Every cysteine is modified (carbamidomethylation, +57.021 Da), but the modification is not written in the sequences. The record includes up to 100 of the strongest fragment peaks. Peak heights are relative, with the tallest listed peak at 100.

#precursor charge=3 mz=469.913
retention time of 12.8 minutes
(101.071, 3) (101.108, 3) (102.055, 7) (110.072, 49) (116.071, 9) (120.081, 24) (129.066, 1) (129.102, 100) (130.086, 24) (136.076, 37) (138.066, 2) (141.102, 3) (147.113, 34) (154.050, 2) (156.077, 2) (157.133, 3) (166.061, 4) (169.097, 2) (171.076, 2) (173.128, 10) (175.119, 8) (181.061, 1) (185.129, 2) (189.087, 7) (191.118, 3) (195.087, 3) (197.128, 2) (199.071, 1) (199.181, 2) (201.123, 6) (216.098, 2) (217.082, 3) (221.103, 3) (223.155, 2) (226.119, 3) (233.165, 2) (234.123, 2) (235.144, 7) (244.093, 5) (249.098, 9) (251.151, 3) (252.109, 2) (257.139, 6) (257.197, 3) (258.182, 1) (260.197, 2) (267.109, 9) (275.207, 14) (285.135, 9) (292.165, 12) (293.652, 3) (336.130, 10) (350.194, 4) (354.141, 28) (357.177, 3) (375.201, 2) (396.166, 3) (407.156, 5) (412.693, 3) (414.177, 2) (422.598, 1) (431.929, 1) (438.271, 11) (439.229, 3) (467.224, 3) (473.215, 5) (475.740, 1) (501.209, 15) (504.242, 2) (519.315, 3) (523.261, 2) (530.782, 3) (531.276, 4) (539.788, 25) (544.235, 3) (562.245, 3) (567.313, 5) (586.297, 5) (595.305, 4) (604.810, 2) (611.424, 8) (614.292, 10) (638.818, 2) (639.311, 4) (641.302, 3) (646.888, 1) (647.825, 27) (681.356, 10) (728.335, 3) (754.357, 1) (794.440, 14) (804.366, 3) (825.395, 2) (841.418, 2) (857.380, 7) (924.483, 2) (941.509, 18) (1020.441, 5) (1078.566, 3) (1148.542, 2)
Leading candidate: ISEHFINEYKK [secure]
PTMs: none
Calculated mass: 1406.7194 Da
Backbone bonds with an ion: 10 of 10
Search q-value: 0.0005
Species: Coprothermobacter proteolyticus
Precursor neutral mass: 1406.717 Da
Residues whose order the peaks leave open: none
Annotation:
| m/z | ion |
|---|---|
| 101.108 | Imm-K |
| 102.055 | Imm-E |
| 110.072 | Imm-H |
| 120.081 | Imm-F |
| 129.102 | y1-H2O |
| 130.086 | y1-NH3 |
| 136.076 | Imm-Y |
| 147.113 | y1 |
| 173.128 | a2 |
| 189.087 | int SE-CO |
| 199.071 | int SE-H2O |
| 201.123 | b2 |
| 216.098 | int NE-CO |
| 217.082 | int SE |
| 244.093 | int NE |
| 249.098 | int EH-H2O |
| 257.139 | int HF-CO |
| 257.197 | y2-H2O |
| 258.182 | y2-NH3 |
| 267.109 | int EH |
| 275.207 | y2 |
| 285.135 | int HF |
| 292.165 | int YK |
| 336.130 | int SEH-H2O |
| 354.141 | int SEH |
| 357.177 | int INE |
| 375.201 | int FIN |
| 396.166 | int EHF-H2O |
| 407.156 | int NEY |
| 414.177 | int EHF |
| 438.271 | y3 |
| 439.229 | a4 |
| 467.224 | b4 |
| 501.209 | int SEHF |
| 504.242 | int FINE |
| 530.782 | y8-H2O(2+) |
| 531.276 | y8-NH3(2+) |
| 539.788 | y8(2+) |
| 567.313 | y4 |
| 586.297 | a5 |
| 595.305 | y9-H2O(2+) |
| 614.292 | b5 |
| 638.818 | y10-H2O(2+) |
| 639.311 | y10-NH3(2+) |
| 647.825 | y10(2+) |
| 681.356 | y5 |
| 794.440 | y6 |
| 841.418 | b7 |
| 924.483 | y7-NH3 |
| 941.509 | y7 |
| 1078.566 | y8 |

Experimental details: The sample: organism: SEM1b microbial consortium (Ruminiclostridium thermocellum, Coprothermobacter proteolyticus, Methanothermobacter thermautotrophicus and others); material: cells from culture; medium: spruce cellulose medium; time: 13 h. The protein sample was treated with trypsin for digestion. Instrument: Q Exactive, HCD.